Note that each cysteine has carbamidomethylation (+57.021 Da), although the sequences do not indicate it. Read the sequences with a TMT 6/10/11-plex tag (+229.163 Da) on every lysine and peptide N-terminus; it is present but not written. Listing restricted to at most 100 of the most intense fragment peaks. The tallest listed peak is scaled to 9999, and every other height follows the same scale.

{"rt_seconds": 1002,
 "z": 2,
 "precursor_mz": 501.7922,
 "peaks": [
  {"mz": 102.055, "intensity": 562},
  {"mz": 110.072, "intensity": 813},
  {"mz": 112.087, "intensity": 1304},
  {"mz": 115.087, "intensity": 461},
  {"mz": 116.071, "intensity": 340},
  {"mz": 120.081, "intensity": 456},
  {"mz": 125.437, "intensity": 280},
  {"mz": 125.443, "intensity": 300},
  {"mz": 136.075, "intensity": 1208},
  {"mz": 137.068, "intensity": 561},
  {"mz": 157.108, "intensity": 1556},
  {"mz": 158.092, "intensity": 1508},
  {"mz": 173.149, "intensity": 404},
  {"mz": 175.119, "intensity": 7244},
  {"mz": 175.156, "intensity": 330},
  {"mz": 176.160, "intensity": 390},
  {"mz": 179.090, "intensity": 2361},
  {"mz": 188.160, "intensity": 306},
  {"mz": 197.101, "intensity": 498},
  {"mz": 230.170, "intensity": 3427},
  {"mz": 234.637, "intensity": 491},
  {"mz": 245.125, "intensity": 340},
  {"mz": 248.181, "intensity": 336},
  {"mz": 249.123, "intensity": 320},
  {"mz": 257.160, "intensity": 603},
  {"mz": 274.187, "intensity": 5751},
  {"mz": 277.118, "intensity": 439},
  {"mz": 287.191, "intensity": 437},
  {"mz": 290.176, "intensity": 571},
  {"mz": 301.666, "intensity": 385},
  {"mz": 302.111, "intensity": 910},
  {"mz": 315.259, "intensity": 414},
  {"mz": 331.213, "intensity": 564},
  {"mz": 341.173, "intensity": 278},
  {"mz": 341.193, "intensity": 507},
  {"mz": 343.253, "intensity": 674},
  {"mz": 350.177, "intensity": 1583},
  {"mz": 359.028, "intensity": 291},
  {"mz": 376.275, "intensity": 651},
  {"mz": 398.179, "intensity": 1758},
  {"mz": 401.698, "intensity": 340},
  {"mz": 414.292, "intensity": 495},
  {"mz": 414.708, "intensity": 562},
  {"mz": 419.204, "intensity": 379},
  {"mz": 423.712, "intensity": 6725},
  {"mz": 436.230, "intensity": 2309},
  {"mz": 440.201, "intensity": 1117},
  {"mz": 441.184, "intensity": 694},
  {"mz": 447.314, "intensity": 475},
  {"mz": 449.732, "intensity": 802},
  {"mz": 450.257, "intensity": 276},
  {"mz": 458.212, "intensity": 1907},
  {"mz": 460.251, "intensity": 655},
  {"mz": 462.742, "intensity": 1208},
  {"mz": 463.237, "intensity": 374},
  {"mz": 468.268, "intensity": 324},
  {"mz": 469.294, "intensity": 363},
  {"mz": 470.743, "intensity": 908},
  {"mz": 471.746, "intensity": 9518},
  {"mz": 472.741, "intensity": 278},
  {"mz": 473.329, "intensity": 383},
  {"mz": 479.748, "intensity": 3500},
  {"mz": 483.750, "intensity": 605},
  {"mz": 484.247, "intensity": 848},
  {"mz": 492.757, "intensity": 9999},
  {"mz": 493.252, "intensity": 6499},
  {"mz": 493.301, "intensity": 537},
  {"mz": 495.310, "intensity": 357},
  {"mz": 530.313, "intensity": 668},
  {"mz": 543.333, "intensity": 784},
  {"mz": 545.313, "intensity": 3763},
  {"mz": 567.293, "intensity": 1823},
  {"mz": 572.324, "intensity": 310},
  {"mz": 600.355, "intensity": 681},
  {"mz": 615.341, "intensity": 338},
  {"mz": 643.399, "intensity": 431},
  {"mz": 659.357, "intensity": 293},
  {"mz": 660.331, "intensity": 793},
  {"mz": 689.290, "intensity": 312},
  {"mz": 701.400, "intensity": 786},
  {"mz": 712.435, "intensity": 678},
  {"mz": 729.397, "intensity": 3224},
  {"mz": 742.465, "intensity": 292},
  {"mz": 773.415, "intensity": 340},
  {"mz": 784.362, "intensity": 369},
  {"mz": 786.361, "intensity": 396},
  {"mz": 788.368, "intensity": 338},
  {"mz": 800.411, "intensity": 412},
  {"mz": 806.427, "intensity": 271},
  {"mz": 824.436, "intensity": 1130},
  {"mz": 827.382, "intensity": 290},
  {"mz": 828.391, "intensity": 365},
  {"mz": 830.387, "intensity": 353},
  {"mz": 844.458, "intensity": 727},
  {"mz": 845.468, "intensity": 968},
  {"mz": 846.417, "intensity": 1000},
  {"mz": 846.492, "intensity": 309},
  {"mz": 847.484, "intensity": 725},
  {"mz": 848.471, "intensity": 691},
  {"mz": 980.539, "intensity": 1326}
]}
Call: LAEGEVR (prob. 0.99)
Mods: only the fixed ones; Explained intensity: 26%; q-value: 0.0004; Species: Oceanidesulfovibrio marinus; Precursor neutral mass: 1001.570 Da; Residues whose order the peaks leave open: none
Fragment matches: {"immonium E": 102.055, "immonium R-NH3": 112.087, "y1-H2O": 157.108, "y1-NH3": 158.092, "y1": 175.119, "cleaved tag": 230.170, "y2-NH3": 257.160, "y2": 274.187, "a1": 315.259, "b1": 343.253, "b2": 414.292, "y4": 460.251, "b3": 543.333, "b4": 600.355, "y6": 660.331, "a5": 701.400, "b5": 729.397}

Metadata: Taxon: Oceanidesulfovibrio marinus. A sulfate-reducing bacterium isolated from deep-sea cold seep sediment was grown in sulfate-reducing medium with different added sulfur sources (sulfate, thiosulfate, sulfite, sulfide) or incubated in situ at a cold seep versus the laboratory, and its proteome was compared by TMT-labelled quantitative proteomics. The runs are high-pH reverse-phase fractions of a pooled TMT-labelled peptide mixture. Sample conditions: run type: fraction series; strain: CS1; material: cells. Protein cleavage by trypsin. Precursors were fragmented using HCD; instrument: Q Exactive Plus.